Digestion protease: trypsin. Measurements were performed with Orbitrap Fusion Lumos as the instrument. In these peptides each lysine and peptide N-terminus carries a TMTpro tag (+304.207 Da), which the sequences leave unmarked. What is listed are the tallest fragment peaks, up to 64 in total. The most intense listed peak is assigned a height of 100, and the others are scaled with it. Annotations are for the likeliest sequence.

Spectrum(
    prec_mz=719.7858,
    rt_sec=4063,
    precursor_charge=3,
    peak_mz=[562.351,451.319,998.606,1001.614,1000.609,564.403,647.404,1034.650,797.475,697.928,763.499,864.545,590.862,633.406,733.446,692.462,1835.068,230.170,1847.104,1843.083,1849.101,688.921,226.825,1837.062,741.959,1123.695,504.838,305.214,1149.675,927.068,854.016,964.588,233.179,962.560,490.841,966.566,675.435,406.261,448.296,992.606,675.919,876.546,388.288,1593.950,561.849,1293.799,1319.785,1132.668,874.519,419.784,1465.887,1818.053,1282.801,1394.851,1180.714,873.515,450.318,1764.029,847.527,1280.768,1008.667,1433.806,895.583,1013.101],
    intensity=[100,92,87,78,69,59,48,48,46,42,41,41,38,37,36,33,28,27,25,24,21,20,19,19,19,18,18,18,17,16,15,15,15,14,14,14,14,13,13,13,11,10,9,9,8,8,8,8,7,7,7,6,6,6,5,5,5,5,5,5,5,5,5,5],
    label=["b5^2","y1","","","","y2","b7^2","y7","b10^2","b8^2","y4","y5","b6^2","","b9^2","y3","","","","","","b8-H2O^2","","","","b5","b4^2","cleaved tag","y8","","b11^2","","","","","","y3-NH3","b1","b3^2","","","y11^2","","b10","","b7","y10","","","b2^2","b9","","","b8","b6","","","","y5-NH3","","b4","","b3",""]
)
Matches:
1. TKGIDGLTAQLK, very high, 99%
Modifications: only the fixed ones
Monoisotopic mass: 2156.3350 Da
Bonds covered: 11 of 11
Neutral mass: 2156.336 Da
Order not fixed by the main ion series: none